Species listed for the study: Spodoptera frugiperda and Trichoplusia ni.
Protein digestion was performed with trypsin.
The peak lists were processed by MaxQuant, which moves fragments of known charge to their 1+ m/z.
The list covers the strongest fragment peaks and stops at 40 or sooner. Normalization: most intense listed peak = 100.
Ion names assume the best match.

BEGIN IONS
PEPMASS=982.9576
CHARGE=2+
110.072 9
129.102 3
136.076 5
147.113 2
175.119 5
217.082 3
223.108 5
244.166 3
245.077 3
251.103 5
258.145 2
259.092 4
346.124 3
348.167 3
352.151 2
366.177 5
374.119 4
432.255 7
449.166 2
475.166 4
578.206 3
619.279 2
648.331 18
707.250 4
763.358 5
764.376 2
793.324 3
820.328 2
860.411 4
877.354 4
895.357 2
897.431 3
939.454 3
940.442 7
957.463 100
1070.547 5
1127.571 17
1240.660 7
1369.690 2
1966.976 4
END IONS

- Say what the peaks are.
  175.119 y1 +R
432.255 y4 +GSL
648.331 y6 +SE
763.358 y7 +D
860.411 y8 +P
957.463 y9 +P
1070.547 y10 +I
1127.571 y11 +G
1240.660 y12 +L
1369.690 y13 +E
251.103 b2 +SY
352.151 b3 +T
940.442 y9-NH3
449.166 b4-H2O
578.206 b5-H2O
707.250 b6-H2O
877.354 b8-H2O
223.108 a2
217.082 internal-TD
245.077 internal-DE
258.145 internal-GSL
259.092 internal-EE
346.124 internal-TDE
374.119 internal-DEE
475.166 internal-TDEE
136.076 imm Y

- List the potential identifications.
  1. SYTDEELGIPPDSEGSLR [99%]

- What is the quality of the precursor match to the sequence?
  The computed m/z is 982.9578; the error is therefore -0.2 ppm.

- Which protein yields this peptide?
  SFRICE_005301 (SFRICE_005301, A0A2H1VQ23, Spodoptera frugiperda), residues 85 to 102.

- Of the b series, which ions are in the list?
  b2 and b3.

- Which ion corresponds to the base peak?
  For m/z 957.463, the assignment is y9: the last 9 residues (PPDSEGSLR), charge 1+.